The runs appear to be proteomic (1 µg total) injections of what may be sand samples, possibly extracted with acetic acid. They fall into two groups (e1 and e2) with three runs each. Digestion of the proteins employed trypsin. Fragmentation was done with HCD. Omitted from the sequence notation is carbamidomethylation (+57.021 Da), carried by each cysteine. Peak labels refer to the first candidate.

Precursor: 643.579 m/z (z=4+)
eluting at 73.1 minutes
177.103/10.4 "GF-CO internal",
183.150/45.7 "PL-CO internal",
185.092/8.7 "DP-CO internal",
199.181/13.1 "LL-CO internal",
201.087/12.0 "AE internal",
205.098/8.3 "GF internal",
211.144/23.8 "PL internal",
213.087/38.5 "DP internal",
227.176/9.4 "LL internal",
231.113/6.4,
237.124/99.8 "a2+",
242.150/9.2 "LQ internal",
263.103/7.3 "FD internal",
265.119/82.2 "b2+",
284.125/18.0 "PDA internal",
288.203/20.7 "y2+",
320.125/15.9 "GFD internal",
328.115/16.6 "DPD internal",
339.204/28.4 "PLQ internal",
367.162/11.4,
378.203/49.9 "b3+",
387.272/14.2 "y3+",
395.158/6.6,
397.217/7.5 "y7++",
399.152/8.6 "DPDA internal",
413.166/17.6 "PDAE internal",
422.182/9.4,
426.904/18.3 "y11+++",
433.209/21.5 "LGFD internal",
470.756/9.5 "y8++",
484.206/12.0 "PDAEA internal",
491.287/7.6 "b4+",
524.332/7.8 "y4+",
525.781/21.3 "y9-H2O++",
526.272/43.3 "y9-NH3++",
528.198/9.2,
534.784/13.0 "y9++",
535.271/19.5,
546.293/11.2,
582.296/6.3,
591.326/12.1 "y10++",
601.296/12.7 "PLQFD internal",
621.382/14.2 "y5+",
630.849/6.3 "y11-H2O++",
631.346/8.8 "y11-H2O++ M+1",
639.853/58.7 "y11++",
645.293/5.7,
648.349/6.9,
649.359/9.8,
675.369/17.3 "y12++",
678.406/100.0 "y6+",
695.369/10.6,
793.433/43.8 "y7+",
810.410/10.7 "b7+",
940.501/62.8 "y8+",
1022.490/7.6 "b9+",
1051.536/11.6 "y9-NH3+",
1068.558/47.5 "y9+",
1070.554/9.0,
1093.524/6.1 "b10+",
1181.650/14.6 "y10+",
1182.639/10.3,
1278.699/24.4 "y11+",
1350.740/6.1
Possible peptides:
#1 TYLLGFDPDAEAPLQFDGPHVIR - 99%
Molecular formula: C119H175N29O35; Theoretical neutral mass: 2570.2805 Da; Cleavages seen: 17 of 22; Neutral mass: 2570.287 Da